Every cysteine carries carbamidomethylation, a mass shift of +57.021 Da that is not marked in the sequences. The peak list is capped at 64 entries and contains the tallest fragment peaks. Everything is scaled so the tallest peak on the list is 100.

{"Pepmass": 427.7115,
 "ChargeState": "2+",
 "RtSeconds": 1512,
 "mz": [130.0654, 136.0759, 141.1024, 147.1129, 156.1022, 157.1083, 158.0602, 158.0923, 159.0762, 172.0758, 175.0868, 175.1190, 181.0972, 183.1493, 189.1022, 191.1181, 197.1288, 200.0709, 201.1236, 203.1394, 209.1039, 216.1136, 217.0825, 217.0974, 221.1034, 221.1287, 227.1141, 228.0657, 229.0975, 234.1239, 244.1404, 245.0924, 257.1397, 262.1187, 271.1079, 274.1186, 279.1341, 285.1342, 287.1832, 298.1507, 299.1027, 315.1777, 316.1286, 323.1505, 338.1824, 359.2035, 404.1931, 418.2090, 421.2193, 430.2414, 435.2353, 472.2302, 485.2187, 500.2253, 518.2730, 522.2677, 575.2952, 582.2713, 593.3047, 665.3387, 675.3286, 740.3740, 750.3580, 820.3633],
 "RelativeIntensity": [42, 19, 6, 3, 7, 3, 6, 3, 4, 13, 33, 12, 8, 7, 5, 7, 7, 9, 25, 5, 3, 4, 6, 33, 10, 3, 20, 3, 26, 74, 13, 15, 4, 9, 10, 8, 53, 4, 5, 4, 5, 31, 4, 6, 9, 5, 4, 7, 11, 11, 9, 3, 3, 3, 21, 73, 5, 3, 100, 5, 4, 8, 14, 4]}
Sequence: NFASRPY - 99%
PTMs: none; Chemical formula: C39H55N11O11; Calculated monoisotopic mass: 853.4083 Da; Error: +0.2 ppm; Share of listed intensity explained: 48%; Backbone bonds with an ion: 5 of 6; Neutral mass: 853.408 Da
Annotation: 279.1341 [y_2 +PY] | 435.2353 [y_3 +R] | 522.2677 [y_4 +S] | 593.3047 [y_5 +A] | 740.3740 [y_6 +F] | 262.1187 [b_2 +NF] | 418.2090 [y_3-NH3] | 575.2952 [y_5-H2O] | 245.0924 [b_2-NH3] | 316.1286 [b_3-NH3] | 234.1239 [a_2] | 159.0762 [AS internal] | 244.1404 [SR internal] | 315.1777 [ASR internal] | 136.0759 [imm Y]

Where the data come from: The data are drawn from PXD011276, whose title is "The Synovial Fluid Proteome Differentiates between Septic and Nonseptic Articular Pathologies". Biological source: Equus caballus. The sample: material: synovial fluid; health: osteoarthritis; extract: ProteoMiner low-abundance protein enrichment, on-bead tryptic digest. Digestion protease: trypsin. Acquired on Q Exactive.